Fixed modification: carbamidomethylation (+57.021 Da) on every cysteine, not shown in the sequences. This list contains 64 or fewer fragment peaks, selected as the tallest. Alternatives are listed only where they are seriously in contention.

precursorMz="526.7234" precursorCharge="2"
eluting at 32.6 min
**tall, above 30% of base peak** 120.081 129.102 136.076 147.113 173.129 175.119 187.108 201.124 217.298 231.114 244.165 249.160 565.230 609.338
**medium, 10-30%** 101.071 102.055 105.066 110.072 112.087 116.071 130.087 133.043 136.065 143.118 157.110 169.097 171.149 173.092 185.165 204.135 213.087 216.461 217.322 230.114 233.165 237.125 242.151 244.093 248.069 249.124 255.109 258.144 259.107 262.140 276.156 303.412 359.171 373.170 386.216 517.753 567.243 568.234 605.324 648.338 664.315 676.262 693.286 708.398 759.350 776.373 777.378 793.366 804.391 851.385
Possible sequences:
1) (pyro)-QFTQCEEK - near certain
Modifications: cyclisation to pyroglutamate on the N-terminus; Molecular formula: C44H65N11O17S; Monoisotopic mass: 1051.4281 Da; Precursor error: +4.0 ppm; Explained intensity: 33%; Bond coverage: 5 of 7; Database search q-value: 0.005; Observed mass: 1051.432 Da; Order taken from the database: Q1-F2, C5-E6
Fragment ions: y1 at 147.113 | y2 at 276.156 | y4 at 565.230 | y5 at 693.286 | b2 at 259.107 | y1-H2O at 129.102 | y1-NH3 at 130.087 | y2-H2O at 258.144 | y5-NH3 at 676.262 | a2 at 231.114 | immonium Q at 101.071 | immonium E at 102.055 | immonium F at 120.081 | immonium C(cam) at 133.043

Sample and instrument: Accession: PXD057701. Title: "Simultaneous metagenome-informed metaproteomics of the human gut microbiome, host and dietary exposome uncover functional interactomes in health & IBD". Organisms in this study: Homo sapiens and Mus musculus. Digest: trypsin. Frag. method: HCD.